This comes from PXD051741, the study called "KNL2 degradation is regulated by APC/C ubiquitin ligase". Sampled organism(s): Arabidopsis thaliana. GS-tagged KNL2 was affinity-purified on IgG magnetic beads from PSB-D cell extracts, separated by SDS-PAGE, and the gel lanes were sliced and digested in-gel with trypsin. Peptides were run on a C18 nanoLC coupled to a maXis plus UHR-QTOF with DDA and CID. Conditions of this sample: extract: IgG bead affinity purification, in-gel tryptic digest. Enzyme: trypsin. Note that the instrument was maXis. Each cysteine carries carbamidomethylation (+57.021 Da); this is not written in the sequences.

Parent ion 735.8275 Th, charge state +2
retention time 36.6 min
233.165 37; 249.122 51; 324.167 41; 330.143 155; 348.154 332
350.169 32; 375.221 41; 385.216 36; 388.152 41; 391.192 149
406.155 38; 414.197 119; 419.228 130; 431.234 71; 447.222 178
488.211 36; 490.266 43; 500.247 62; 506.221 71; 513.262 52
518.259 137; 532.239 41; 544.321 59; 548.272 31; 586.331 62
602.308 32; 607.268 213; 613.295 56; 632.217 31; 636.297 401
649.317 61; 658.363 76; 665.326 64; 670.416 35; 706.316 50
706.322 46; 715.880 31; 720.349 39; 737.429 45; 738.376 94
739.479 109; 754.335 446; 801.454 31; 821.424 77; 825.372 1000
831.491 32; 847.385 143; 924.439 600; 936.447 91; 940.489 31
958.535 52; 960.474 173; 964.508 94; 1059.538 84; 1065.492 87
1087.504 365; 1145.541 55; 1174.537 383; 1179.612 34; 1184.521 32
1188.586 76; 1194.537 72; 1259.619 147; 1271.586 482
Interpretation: EFEEDYNLAANR
Match confidence: 90%
Modified residues: none; Molecular formula: C63H91N17O24; Share of listed intensity explained: 9%; Neutral mass: 1469.640 Da
Ions assigned: 249.122 a2, 388.152 b3-H2O, 406.155 b3, 431.234 y4, 544.321 y5, 632.217 b5-H2O, 658.363 y6, 821.424 y7, 936.447 y8, 1065.492 y9, 1194.537 y10